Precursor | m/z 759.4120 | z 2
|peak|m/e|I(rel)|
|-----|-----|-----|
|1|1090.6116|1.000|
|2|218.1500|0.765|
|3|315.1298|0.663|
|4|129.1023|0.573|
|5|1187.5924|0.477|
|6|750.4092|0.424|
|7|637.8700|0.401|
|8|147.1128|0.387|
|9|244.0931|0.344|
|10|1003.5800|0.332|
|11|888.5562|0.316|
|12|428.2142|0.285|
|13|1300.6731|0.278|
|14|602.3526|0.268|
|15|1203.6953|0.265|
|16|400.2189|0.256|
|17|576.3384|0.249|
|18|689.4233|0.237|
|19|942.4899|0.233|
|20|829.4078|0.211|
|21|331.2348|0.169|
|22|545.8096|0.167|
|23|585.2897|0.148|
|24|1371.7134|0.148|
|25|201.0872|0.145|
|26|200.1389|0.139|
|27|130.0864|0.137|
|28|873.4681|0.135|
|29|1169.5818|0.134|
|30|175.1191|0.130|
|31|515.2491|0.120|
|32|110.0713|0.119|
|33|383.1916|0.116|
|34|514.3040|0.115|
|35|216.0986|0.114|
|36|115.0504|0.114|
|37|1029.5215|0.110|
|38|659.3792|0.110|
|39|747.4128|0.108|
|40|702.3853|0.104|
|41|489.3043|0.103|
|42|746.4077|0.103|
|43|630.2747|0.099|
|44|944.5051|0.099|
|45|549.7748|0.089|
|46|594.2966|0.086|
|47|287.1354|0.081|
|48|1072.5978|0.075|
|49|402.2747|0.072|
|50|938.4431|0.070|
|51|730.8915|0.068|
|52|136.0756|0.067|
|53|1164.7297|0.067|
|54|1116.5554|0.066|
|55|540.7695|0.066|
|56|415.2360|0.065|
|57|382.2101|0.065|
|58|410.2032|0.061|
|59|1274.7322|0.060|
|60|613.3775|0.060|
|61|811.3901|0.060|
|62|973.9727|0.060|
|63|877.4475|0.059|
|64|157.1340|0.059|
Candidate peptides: {"GGEALSDKALSSAIAK": "99%"}
Molecular formula: C64H112N18O24 | Explained intensity: 86% | Bond coverage: 13 of 15 | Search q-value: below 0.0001 | Organism: Akkermansia muciniphila | Residues whose order the peaks leave open: K8-A9
Marked peaks: 1090.6116 y11, 218.1500 y2, 315.1298 b4, 129.1023 y1-18, 1187.5924 b13, 750.4092 parent-18^2, 637.8700 y13^2, 147.1128 y1, 244.0931 b3, 1003.5800 y10, 888.5562 y9, 428.2142 b5, 1300.6731 b14, 602.3526 y12^2, 1203.6953 y12, 400.2189 a5, 576.3384 y6, 689.4233 y7, 942.4899 b10, 829.4078 b9, 331.2348 y3, 545.8096 y11^2, 585.2897 b13-18^2, 1371.7134 b15, 201.0872 EA internal, 200.1389 y2-18, 130.0864 y1-17, 1169.5818 b13-18, 515.2491 b6, 216.0986 a3, 115.0504 b2, 1029.5215 b11, 702.3853 y14^2, 489.3043 y5, 630.2747 b7, 549.7748 b12-18^2, 594.2966 b13^2, 287.1354 a4, 1072.5978 y11-18, 402.2747 y4, 1116.5554 b12, 410.2032 b5-18, 1274.7322 y13, 811.3901 b9-18

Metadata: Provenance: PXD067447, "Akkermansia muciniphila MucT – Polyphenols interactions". This sample is of Akkermansia muciniphila ATCC BAA-835 origin. Recorded for this sample: strain: MucT (ATCC BAA-835); material: cells; medium: basal medium; treatment: vehicle control; time: 12 h. Enzyme: trypsin. Fragmentation by HCD; spectra measured on Orbitrap Exploris 480.